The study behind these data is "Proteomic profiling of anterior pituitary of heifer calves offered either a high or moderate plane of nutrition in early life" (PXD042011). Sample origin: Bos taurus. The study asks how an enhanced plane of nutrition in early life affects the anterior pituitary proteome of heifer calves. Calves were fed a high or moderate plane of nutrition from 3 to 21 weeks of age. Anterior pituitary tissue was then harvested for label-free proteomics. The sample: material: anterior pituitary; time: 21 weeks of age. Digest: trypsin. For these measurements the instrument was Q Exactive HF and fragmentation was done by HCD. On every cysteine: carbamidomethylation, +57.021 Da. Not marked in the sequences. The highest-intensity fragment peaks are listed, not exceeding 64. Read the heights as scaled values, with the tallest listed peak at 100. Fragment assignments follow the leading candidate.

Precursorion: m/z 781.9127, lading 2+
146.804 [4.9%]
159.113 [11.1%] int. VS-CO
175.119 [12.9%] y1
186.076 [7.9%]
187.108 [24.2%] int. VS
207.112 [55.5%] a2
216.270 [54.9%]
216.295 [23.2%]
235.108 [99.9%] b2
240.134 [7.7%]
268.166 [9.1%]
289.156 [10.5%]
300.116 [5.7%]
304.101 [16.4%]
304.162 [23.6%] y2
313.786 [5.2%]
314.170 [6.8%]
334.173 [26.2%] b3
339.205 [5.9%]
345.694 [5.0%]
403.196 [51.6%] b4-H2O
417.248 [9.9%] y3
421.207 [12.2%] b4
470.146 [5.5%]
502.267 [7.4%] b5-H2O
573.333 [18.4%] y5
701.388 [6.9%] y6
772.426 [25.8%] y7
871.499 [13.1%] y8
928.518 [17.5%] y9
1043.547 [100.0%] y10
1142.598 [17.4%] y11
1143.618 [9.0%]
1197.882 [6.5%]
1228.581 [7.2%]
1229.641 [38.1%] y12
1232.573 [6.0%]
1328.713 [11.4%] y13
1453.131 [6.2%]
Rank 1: AYVSVN(deam)GVAQGVLER
Certainty: 99%
Mods: deamidation on N6; Calculated mass: 1561.8100 Da; Intensity explained: 74%; Bond coverage: 12 of 14; Protein match: Beta-galactosidase (GLB1, A0A3Q1NDQ7); Residues: 444-458; Measured neutral mass: 1561.811 Da